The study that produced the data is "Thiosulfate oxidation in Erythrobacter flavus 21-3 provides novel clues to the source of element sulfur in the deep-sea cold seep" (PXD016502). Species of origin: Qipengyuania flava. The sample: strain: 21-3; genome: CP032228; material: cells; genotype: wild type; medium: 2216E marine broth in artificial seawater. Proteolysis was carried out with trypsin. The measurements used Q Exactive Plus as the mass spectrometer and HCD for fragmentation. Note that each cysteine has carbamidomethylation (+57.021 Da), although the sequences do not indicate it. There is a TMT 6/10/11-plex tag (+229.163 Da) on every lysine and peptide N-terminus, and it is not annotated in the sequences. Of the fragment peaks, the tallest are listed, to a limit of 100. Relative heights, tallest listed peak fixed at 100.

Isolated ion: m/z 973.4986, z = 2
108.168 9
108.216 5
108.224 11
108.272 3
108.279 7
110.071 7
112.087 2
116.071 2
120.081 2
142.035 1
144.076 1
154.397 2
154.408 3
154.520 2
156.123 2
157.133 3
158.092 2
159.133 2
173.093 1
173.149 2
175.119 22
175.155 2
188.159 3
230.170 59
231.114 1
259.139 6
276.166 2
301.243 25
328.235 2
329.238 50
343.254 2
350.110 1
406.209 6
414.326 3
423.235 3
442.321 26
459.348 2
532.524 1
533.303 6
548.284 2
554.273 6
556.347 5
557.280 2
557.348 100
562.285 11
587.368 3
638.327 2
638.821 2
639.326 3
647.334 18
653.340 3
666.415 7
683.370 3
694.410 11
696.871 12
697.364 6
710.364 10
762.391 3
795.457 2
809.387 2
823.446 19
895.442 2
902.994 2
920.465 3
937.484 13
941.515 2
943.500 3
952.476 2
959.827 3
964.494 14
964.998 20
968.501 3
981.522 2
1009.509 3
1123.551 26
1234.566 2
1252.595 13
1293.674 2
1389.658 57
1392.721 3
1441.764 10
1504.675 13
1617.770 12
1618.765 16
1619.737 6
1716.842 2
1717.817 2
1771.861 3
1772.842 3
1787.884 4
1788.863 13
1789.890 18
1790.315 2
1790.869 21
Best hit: VIDHEGENLGVMFTR
Match confidence: secure
Alternatives: none close
Molecular formula: C82[13C]4H137N22[15N]O26S
Calculated mass: 1944.9930 Da
Intensity explained: 76%
Backbone bonds with an ion: 13 of 14
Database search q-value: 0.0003
Protein: Translation initiation factor IF-3 (infC, A0A222EXF0)
Location: 22-36
Species: Qipengyuania flava
Measured neutral mass: 1944.983 Da
Peak identities: 175.119 = y1, 276.166 = y2, 423.235 = y3, 554.273 = y4, 653.340 = y5, 710.364 = y6, 937.484 = y8, 1252.595 = y11, 1389.658 = y12, 1504.675 = y13, 1617.770 = y14, 809.387 = y14 2+, 329.238 = b1, 442.321 = b2, 557.348 = b3, 694.410 = b4, 823.446 = b5, 1009.509 = b7, 1123.551 = b8, 562.285 = b8 2+, 1293.674 = b10, 647.334 = b10 2+, 1392.721 = b11, 696.871 = b11 2+, 762.391 = b12 2+, 1771.861 = b14, 158.092 = y1-NH3, 259.139 = y2-NH3, 406.209 = y3-NH3, 920.465 = y8-NH3, 1234.566 = y11-H2O, 638.327 = b10-H2O 2+, 638.821 = b10-NH3 2+, 301.243 = a1, 414.326 = a2, 666.415 = a4, 795.457 = a5, 981.522 = a7, 964.494 = precursor-H2O 2+, 964.998 = precursor-NH3 2+, 231.114 = internal VM, 110.071 = immonium H, 112.087 = immonium R-NH3, 120.081 = immonium F, 230.170 = whole tag, 639.326 = b10-NH3 2+ iso1, 1618.765 = y14 iso1